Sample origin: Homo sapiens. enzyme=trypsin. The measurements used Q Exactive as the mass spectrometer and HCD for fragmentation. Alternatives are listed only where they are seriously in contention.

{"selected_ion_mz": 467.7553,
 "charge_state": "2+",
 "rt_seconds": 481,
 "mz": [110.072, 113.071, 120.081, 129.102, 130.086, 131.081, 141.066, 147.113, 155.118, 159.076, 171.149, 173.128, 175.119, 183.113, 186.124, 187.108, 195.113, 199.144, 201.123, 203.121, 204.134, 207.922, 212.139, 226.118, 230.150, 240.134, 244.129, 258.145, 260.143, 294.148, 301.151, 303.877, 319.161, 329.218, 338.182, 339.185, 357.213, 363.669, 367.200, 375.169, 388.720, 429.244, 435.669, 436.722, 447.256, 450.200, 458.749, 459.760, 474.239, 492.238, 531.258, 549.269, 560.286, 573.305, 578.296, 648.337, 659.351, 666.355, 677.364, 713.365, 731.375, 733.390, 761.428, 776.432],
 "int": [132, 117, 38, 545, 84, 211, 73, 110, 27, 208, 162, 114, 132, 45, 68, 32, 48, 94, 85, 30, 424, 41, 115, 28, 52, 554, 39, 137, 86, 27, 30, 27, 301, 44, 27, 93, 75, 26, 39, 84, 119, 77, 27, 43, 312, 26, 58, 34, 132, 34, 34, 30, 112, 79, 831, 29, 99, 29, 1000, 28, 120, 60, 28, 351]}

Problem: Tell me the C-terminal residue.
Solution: Lysine, symbol K.

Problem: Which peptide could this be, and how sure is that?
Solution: GTVVMKDGK
Probability: 99%
Other candidates: none found

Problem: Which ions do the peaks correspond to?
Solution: 129.102 is y1-H2O; 130.086 is y1-NH3; 131.081 is a2; 141.066 is b2-H2O; 147.113 is y1; 159.076 is b2; 171.149 is internal VV-CO; 173.128 is internal TV-CO; 183.113 is internal TV-H2O; 186.124 is y2-H2O; 187.108 is y2-NH3; 199.144 is internal VV; 201.123 is internal TV; 204.134 is y2; 230.150 is a3; 240.134 is b3-H2O; 244.129 is internal KD; 258.145 is b3; 260.143 is internal MK; 301.151 is y3-H2O; 319.161 is y3; 329.218 is a4; 339.185 is y6(2+); 357.213 is b4; 375.169 is internal MKD; 388.720 is y7(2+); 429.244 is y4-H2O; 447.256 is y4; 458.749 is prec-H2O(2+); 474.239 is internal VMKD; 560.286 is y5-H2O; 578.296 is y5; 659.351 is y6-H2O; 677.364 is y6; 713.365 is b7-H2O; 731.375 is b7; 776.432 is y7

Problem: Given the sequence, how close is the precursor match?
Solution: Theory gives m/z 467.7550; the error is then +0.7 ppm.

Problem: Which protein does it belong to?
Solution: NAD(P) transhydrogenase, mitochondrial (NNT, Q13423), residues 425 to 433.

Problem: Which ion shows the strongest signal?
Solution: The peak at m/z 677.364 is y6: the last 6 residues (VMKDGK), charge 1+.

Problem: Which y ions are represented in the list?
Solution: y1, y2, y3, y4, y5, y6 and y7.